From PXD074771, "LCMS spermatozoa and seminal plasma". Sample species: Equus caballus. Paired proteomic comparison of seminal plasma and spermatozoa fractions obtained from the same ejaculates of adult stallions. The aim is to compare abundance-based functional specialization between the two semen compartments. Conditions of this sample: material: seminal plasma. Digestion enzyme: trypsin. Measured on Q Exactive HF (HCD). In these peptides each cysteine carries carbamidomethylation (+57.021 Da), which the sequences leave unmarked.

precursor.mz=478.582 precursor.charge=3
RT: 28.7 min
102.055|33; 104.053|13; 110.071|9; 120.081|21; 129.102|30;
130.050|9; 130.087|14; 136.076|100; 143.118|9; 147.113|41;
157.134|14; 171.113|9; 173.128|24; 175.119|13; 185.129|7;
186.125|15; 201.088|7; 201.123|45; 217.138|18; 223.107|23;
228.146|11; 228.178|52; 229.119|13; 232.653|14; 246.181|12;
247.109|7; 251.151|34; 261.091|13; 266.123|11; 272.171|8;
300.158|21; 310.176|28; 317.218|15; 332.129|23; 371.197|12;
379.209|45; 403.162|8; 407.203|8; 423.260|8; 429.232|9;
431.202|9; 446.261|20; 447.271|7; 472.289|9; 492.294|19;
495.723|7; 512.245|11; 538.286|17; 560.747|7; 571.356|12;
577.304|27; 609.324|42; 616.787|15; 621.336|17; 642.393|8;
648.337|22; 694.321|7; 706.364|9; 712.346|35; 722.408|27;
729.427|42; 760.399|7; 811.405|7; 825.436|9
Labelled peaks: imm. E at 102.055 | y1-H2O at 129.102 | y1-NH3 at 130.087 | imm. Y at 136.076 | y1 at 147.113 | b2 at 186.125 | a3 at 272.171 | LAD internal at 300.158 | y2 at 310.176 | b4-H2O at 379.209 | y3 at 423.260 | b5 at 512.245 | y4 at 538.286 | y5 at 609.324 | b7-H2O at 694.321 | y6 at 722.408
Potential peptides:
#1 GKNPDEALADIYK (very high)
Mods: none; Formula: C63H100N16O22; Taxon: Equus caballus; Measured neutral mass: 1432.724 Da; Order taken from the database: G1-K2, N3-D5, E6-A7
Probable second peptide in the scan: IHQIEYAMEAVK, 3+, precursor 477.91. Ions: y2 at 246.181 | b2 at 251.151 | y3 at 317.218 | y4 at 446.261 | b4 at 492.294 | y5 at 577.304 | b5 at 621.336 | y6 at 648.337 | y7 at 811.405